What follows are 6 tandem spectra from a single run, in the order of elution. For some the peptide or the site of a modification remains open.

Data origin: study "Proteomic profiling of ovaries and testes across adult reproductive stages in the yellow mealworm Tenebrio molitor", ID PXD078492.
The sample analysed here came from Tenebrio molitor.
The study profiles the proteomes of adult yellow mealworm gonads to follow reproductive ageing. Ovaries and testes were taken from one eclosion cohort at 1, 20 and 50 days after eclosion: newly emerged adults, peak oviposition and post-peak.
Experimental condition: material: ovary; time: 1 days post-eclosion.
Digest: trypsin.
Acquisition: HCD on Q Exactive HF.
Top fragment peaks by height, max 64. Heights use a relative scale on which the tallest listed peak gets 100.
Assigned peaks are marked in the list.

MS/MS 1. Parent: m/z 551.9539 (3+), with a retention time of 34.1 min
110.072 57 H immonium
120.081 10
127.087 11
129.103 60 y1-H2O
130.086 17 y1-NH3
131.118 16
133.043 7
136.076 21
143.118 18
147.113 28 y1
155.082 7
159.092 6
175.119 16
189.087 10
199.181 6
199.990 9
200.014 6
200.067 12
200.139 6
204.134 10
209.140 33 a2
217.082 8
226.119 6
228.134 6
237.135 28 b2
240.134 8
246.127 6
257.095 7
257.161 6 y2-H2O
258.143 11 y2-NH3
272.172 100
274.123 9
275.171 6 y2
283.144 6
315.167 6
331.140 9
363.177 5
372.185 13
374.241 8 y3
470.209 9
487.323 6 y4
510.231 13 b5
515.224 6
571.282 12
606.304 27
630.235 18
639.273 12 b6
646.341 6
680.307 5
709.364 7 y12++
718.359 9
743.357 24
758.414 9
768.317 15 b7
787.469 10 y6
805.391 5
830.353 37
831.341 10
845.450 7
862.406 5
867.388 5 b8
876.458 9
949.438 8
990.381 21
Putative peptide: HVASDEEVD[Carbamidomethyl]KIVQK [tentative, 55%]; alternatively HVASDEEVDK[Carbamidomethyl]IVQK [speculative, 15%]; alternatively other [speculative, 30%]
These differ only in where the modification sits.

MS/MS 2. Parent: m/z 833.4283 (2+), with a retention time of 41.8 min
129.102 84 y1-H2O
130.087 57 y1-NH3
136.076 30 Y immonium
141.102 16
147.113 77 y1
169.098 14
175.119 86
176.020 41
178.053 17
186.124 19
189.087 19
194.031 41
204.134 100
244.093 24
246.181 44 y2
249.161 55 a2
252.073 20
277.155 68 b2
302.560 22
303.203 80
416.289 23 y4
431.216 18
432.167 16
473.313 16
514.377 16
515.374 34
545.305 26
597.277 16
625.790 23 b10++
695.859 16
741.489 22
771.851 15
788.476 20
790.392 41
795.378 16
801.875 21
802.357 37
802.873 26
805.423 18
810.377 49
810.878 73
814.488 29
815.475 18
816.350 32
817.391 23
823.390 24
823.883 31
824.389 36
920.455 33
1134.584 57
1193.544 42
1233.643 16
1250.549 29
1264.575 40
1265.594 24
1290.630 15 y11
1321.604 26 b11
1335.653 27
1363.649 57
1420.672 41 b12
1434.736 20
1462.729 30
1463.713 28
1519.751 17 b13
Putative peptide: IYVNSDRE[Carbamidomethyl]TDAVVK [speculative, 10%]; alternatively IYVNSDRETD[Carbamidomethyl]AVVK [speculative, 10%]; alternatively IYVNSD[Carbamidomethyl]RETDAVVK [speculative, 10%]; alternatively other [fair, 70%]
These differ only in where the modification sits.

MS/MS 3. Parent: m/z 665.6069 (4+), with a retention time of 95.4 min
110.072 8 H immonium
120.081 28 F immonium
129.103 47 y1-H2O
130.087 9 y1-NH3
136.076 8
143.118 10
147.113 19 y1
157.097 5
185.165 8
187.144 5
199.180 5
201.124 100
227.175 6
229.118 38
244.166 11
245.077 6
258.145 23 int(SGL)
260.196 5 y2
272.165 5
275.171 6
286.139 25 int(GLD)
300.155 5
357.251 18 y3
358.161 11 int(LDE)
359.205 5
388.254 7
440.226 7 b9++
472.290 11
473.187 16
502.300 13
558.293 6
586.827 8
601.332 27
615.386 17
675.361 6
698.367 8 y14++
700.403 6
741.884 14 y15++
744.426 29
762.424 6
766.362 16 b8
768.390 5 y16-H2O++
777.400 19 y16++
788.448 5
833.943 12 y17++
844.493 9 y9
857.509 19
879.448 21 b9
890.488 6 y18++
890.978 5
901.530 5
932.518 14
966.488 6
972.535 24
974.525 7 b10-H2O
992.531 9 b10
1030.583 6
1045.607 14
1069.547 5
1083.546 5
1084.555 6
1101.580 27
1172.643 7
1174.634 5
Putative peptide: GHQGPAAFLILASGLDEHGSGSAKPLK at M+1 [good, 90%]

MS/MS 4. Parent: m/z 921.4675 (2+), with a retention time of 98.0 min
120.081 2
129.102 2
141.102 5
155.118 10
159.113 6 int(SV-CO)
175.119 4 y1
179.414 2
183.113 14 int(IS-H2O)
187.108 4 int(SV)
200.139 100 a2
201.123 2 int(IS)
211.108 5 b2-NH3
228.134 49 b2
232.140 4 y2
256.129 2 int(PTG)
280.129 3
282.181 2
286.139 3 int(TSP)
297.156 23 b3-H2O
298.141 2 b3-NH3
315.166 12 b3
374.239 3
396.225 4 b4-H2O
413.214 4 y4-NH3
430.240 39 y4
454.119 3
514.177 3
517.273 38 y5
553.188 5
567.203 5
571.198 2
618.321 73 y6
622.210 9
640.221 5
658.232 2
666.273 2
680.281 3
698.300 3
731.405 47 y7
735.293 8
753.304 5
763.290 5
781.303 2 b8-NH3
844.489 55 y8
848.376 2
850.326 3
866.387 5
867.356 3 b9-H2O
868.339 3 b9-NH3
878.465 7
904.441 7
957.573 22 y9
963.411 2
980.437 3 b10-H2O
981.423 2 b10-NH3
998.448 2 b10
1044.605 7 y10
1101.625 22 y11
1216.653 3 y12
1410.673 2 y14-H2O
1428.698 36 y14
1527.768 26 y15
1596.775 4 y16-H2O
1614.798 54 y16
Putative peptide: NISVN[Ammonia-loss]DDGSILITSPTGR [fair, 75%]; alternatively other [speculative, 25%]

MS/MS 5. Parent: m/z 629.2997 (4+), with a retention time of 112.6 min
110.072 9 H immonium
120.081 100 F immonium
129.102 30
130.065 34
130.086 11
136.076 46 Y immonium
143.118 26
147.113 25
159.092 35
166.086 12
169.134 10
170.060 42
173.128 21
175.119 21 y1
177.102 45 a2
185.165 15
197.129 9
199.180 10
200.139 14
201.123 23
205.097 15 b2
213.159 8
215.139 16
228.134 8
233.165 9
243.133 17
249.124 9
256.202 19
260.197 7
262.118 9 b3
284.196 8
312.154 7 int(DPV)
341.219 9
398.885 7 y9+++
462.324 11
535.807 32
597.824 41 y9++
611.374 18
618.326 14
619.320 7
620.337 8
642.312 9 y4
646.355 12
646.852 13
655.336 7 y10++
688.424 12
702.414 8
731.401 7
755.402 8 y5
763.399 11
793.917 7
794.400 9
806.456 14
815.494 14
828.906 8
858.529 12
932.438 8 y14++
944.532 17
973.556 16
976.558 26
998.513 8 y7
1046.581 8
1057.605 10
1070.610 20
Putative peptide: GFGFIEFEDYDPVDKIC[Carbamidomethyl]LH[Carbamidomethyl]R [tentative, 40%]; alternatively other [tentative, 60%]

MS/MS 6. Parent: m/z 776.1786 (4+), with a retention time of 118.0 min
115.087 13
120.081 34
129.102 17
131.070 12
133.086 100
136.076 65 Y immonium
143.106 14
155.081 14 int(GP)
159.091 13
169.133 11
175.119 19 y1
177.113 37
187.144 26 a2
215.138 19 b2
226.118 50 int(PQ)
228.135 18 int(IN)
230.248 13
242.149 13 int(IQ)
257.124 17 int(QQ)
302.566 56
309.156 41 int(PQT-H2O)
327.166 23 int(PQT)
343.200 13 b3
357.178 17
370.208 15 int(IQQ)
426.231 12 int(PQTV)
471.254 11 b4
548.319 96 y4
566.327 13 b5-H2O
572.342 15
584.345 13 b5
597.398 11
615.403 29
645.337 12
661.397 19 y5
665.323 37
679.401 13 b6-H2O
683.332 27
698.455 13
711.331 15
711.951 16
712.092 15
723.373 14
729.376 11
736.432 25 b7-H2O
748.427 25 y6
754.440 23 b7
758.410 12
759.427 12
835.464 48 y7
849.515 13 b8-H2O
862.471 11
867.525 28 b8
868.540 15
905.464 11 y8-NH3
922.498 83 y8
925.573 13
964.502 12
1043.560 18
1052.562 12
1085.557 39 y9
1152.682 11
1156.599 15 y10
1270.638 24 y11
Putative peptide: TIQQLLGIPQTVGPVNGINAYSSSLPLYR at M+2 [good, 95%]